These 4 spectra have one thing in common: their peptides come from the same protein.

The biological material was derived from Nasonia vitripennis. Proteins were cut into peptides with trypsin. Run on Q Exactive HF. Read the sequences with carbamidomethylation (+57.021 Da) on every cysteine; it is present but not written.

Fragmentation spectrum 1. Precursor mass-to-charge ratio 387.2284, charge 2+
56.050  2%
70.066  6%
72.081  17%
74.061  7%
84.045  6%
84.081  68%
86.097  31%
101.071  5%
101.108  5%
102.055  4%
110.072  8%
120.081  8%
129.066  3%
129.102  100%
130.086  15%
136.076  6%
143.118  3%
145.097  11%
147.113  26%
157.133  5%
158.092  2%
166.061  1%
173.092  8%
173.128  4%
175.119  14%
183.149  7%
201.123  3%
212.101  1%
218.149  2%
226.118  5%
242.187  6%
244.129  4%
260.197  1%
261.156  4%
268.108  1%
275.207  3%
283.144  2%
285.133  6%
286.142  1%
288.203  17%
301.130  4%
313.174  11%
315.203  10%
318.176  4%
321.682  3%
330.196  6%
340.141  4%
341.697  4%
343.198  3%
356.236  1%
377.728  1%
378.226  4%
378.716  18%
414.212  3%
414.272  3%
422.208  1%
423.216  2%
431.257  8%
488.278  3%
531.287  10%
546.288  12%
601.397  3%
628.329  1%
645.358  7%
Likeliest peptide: KVDLGNK, probability 99%
Ions assigned: 72.081 is immonium V, 84.081 is immonium K-NH3, 86.097 is immonium L/I, 101.108 is a1, 129.102 is y1-H2O, 130.086 is y1-NH3, 147.113 is y1, 244.129 is y2-NH3, 261.156 is y2, 315.203 is a3, 318.176 is y3, 343.198 is b3, 378.226 is precursor-H2O++, 378.716 is precursor-NH3++, 431.257 is y4, 546.288 is y5, 628.329 is y6-NH3, 645.358 is y6

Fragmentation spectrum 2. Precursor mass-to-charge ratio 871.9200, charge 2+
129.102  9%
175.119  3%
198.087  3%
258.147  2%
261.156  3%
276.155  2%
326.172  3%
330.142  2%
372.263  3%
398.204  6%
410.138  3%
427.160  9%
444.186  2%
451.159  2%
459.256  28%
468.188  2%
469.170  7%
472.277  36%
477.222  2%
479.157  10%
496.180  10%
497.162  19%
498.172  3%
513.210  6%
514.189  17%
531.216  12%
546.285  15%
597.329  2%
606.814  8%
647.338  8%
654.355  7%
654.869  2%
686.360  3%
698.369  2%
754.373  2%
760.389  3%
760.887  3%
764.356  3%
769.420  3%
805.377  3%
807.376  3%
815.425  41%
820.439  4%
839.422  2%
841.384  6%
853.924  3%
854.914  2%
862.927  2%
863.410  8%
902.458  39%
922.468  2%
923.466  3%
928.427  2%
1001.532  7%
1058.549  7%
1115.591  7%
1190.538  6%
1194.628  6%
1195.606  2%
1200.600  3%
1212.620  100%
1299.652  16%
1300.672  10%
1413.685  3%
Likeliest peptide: GSANNSPGGVSPATSPTGGK, probability 99%
Ions assigned: 129.102 is y1-H2O, 198.087 is b3-H2O, 261.156 is y3, 330.142 is b4, 398.204 is internal PGGVS, 427.160 is b5-NH3, 444.186 is b5, 459.256 is y5, 513.210 is b6-H2O, 514.189 is b6-NH3, 531.216 is b6, 546.285 is y6, 606.814 is y14++, 647.338 is y7, 815.425 is y9, 841.384 is b10, 862.927 is precursor-H2O++, 863.410 is precursor-NH3++, 902.458 is y10, 928.427 is b11, 1001.532 is y11, 1058.549 is y12, 1194.628 is y14-H2O, 1195.606 is y14-NH3, 1212.620 is y14, 1299.652 is y15, 1413.685 is y16

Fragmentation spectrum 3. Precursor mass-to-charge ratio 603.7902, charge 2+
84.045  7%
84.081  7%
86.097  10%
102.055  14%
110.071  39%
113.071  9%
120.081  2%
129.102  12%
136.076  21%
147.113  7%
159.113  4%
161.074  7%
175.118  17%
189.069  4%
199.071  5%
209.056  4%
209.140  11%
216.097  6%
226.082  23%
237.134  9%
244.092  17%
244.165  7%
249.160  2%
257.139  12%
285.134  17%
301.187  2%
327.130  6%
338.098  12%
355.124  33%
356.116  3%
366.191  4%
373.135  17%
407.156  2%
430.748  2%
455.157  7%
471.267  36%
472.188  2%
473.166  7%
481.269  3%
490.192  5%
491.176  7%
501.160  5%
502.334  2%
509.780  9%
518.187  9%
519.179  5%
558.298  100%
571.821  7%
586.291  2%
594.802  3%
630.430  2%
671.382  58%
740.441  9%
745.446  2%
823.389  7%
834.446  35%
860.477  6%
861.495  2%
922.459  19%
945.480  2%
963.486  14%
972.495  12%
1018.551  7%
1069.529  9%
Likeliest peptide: ENEYISPAQR, probability 99%
Ions assigned: 84.045 is immonium E-H2O, 86.097 is immonium L/I, 102.055 is a1, 136.076 is immonium Y, 175.118 is y1, 216.097 is a2, 226.082 is b2-H2O, 244.092 is b2, 355.124 is b3-H2O, 373.135 is b3, 407.156 is internal NEY, 471.267 is y4, 518.187 is b4-H2O, 558.298 is y5, 671.382 is y6, 834.446 is y7, 945.480 is y8-H2O, 963.486 is y8
Further peaks fit a co-eluting peptide: HFVSSNFSGPK [z=2] - 147.113 is y1, 244.165 is y2, 285.134 is b2, 301.187 is y3, 823.389 is y8, 922.459 is y9, 1069.529 is y10

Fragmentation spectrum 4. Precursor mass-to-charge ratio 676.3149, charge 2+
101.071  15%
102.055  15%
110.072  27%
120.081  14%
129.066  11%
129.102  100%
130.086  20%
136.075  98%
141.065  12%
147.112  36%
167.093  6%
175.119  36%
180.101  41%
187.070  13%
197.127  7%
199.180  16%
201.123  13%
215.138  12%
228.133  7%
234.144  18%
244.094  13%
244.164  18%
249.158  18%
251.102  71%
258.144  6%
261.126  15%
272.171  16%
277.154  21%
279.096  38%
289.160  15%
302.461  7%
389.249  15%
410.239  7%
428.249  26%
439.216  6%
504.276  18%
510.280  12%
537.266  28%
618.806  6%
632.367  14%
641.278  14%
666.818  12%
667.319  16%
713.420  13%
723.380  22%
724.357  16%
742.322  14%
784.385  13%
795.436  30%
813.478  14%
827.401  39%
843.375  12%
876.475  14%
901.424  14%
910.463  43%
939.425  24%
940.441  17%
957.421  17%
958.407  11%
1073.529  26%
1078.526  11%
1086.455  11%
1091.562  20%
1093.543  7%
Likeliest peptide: DYYDYKDTLR, probability 99%
Ions assigned: 136.075 is immonium Y, 175.119 is y1, 251.102 is a2, 279.096 is b2, 389.249 is y3, 504.276 is y4, 537.266 is y8++, 618.806 is y9++, 632.367 is y5, 795.436 is y6, 910.463 is y7, 1073.529 is y8
Further peaks fit a co-eluting peptide: ADQLRDQIENTTSDYEK [z=3] - 147.112 is y1, 187.070 is b2, 439.216 is y3, 641.278 is y5, 742.322 is y6, 827.401 is b7, 843.375 is y7, 1086.455 is y9

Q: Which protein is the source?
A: EndoU domain-containing protein (A0A7M7G8R8).

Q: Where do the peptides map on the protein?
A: GSANNSPGGVSPATSPTGGK (272-291), ENEYISPAQR (458-467), DYYDYKDTLR (499-508), KVDLGNK (567-573).

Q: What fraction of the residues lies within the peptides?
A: The covered part amounts to 47 of 649 residues (7%).